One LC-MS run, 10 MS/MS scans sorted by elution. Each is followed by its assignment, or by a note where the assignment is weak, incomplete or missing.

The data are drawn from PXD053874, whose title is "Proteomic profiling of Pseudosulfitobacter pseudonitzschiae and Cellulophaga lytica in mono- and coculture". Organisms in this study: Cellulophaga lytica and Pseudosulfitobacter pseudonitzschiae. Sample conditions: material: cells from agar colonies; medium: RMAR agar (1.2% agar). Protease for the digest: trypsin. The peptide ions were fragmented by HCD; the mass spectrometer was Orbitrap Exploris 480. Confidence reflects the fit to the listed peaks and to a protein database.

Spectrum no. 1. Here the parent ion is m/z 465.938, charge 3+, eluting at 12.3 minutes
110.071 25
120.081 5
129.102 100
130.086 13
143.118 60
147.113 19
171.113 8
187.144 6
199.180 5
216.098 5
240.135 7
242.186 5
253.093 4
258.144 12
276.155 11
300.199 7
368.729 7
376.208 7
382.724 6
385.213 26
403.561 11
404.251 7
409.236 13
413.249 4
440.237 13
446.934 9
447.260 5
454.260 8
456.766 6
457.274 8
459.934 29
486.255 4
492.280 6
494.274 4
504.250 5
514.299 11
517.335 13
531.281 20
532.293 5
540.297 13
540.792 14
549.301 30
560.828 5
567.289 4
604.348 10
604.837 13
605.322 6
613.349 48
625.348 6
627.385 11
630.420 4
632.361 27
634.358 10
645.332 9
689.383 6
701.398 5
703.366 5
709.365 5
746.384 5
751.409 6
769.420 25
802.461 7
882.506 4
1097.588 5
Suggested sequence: GLEITANHVKSVK
Conf.: 0.70
Measured neutral mass: 1394.792 Da
Annotation: 110.071 = imm. H, 129.102 = y1-18, 130.086 = y1-17, 143.118 = a2, 147.113 = y1, 171.113 = b2, 409.236 = y11^3, 459.934 = p-18^3, 492.280 = y9^2, 532.293 = b10^2, 604.348 = y11-18^2, 604.837 = y11-17^2, 613.349 = y11^2, 625.348 = b12^2, 882.506 = y8

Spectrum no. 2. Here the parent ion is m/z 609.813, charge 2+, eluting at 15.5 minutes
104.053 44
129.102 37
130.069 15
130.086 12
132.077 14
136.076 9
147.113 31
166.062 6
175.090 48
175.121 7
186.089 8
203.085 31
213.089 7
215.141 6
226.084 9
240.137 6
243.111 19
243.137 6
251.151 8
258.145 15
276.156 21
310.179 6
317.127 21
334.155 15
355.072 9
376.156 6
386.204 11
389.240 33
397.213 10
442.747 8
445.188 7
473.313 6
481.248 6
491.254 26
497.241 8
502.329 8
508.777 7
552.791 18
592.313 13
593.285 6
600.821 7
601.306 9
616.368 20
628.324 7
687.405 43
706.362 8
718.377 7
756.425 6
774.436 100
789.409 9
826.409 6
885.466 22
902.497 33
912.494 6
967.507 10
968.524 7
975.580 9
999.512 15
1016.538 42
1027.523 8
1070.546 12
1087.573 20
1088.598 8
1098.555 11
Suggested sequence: unidentified
Measured neutral mass: 1217.611 Da

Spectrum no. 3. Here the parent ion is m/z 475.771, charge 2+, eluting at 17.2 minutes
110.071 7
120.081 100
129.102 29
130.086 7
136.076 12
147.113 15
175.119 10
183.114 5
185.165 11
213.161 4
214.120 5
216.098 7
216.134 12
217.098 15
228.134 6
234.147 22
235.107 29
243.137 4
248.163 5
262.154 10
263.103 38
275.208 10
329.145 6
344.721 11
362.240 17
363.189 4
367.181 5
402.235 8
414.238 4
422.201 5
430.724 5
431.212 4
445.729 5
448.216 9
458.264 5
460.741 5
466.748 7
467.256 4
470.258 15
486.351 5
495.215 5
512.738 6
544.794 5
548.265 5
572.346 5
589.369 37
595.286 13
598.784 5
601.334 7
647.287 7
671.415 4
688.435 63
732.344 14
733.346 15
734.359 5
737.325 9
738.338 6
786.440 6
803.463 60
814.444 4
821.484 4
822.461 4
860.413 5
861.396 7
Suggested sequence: FDVNLSKK
Conf.: 0.90
Modified residues: none | Formula: C43H71N11O13 | Measured neutral mass: 949.527 Da | Residues whose order the peaks leave open: N4-L5
Annotation: 120.081 = imm. F, 129.102 = y1-18, 130.086 = y1-17, 147.113 = y1, 214.120 = internal-VN, 216.134 = internal-SK, 228.134 = internal-NL, 235.107 = a2, 263.103 = b2, 275.208 = y2, 329.145 = internal-DVN, 344.721 = y6^2, 362.240 = y3, 402.235 = y7^2, 467.256 = p-17^2, 572.346 = y5-17, 589.369 = y5, 671.415 = y6-17, 688.435 = y6, 786.440 = y7-17, 803.463 = y7

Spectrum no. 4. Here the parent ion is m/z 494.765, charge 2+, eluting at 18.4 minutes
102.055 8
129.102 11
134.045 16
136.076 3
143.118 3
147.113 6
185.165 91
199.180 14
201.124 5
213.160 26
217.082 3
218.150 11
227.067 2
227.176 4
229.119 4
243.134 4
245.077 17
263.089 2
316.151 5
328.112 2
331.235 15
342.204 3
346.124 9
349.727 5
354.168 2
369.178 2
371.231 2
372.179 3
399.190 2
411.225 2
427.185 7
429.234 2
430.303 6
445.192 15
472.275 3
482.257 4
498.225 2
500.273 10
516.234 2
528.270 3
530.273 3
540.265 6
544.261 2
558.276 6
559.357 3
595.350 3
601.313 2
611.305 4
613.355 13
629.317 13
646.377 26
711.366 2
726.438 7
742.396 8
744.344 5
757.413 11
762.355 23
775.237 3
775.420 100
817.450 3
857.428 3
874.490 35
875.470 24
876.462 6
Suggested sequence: ILKEELED
Conf.: 0.55
Measured neutral mass: 987.515 Da
Annotation: 102.055 = imm. E, 134.045 = y1, 199.180 = a2, 227.176 = b2, 245.077 = y2-18, 263.089 = y2, 595.350 = b5-18, 613.355 = b5, 726.438 = b6, 744.344 = y6-18, 762.355 = y6, 857.428 = y7-18
Probable second peptide in the scan: IVESEVLAK, 2+, precursor 494.29. Ions: 147.113 = y1, 213.160 = b2, 218.150 = y2, 331.235 = y3, 342.204 = b3, 429.234 = b4, 430.303 = y4, 558.276 = b5, 646.377 = y6, 775.420 = y7, 874.490 = y8

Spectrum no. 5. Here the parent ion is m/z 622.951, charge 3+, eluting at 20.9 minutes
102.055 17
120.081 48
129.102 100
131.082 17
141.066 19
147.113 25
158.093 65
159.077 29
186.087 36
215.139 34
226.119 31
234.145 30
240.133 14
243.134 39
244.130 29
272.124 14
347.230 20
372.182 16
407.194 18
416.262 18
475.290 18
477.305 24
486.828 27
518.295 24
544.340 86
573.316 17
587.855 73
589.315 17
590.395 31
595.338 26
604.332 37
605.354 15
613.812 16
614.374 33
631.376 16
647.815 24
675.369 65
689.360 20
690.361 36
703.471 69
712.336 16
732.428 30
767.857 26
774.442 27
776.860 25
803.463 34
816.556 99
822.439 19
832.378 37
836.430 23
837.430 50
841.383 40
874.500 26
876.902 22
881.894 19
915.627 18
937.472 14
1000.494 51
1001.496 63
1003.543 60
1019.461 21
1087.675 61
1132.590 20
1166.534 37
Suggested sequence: unidentified
Measured neutral mass: 1865.831 Da
Several fragments fit a peptide of similar m/z: IEEAATISGNLK, 2+, precursor 623.34. Ions: 147.113 = y1, 243.134 = b2, 518.295 = y5, 631.376 = y6, 732.428 = y7, 803.463 = y8, 874.500 = y9, 1003.543 = y10, 1132.590 = y11

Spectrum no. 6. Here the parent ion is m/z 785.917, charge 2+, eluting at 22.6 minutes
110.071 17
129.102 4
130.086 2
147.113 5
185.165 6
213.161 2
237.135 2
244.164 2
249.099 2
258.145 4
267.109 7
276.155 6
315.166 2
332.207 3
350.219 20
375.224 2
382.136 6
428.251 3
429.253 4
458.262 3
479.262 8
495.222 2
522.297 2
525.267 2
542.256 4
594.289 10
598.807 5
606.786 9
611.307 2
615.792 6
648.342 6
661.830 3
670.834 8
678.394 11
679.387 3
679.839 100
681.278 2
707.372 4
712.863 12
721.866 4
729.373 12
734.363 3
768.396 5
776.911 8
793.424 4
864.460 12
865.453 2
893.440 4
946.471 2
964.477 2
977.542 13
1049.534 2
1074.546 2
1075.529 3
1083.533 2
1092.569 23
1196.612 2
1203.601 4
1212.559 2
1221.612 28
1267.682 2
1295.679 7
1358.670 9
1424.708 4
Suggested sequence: unassigned
Measured neutral mass: 1569.819 Da

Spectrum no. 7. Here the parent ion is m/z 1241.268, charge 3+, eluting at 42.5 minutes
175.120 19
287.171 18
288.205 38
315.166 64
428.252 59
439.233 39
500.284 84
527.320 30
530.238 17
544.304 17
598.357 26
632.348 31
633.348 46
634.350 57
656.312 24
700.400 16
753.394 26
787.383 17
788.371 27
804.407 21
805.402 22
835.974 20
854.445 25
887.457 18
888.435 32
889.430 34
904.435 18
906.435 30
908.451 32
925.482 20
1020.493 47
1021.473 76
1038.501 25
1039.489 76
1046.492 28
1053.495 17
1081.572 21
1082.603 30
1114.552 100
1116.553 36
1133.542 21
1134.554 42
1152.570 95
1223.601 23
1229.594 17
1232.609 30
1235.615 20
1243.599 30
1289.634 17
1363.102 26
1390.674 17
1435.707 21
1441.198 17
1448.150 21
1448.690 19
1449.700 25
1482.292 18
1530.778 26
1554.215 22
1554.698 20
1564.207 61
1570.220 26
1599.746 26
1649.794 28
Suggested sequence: none found
Measured neutral mass: 3720.782 Da

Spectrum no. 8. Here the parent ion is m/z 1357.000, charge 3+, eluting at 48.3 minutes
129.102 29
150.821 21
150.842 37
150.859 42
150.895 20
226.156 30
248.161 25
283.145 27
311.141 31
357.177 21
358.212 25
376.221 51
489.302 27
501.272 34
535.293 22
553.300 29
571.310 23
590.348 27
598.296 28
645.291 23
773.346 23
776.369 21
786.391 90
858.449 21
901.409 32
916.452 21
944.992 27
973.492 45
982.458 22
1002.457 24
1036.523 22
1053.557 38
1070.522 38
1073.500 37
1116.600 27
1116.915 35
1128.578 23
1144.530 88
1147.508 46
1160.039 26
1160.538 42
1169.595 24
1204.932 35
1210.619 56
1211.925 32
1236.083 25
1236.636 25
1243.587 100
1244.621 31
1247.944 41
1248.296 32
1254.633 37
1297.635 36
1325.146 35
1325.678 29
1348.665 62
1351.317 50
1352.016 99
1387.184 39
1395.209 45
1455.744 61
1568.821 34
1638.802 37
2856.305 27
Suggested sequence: YFEPKENEMLSTEGEQLVGHLNLLEDNFTTTIQTK
Conf.: 0.60
Measured neutral mass: 4067.978 Da
Annotation: 129.102 = y1-18, 248.161 = y2, 283.145 = a2, 311.141 = b2, 358.212 = y3-18, 376.221 = y3, 489.302 = y4, 590.348 = y5, 776.369 = b6-18, 1036.523 = y9-17, 1053.557 = y9, 1160.039 = b20^2, 1160.538 = b20^2 13C, 1297.635 = y11, 1351.317 = p-17^3

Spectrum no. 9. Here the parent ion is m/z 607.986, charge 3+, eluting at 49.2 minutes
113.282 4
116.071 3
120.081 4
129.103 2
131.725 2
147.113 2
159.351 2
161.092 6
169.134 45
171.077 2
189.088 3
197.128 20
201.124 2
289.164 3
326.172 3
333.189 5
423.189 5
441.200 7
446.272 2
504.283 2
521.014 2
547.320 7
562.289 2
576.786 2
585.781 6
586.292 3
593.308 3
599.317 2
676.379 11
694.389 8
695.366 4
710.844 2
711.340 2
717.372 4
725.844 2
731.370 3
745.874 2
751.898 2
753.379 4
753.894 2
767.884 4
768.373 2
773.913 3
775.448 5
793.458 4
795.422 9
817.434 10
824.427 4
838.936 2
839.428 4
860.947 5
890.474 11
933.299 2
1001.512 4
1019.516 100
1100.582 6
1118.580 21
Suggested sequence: unassigned
Measured neutral mass: 1820.936 Da

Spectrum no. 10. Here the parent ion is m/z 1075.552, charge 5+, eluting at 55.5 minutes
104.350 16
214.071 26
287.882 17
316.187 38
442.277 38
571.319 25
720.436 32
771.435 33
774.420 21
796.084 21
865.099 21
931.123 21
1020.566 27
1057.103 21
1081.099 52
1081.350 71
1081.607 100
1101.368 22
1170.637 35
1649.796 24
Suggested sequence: none found
Measured neutral mass: 5372.724 Da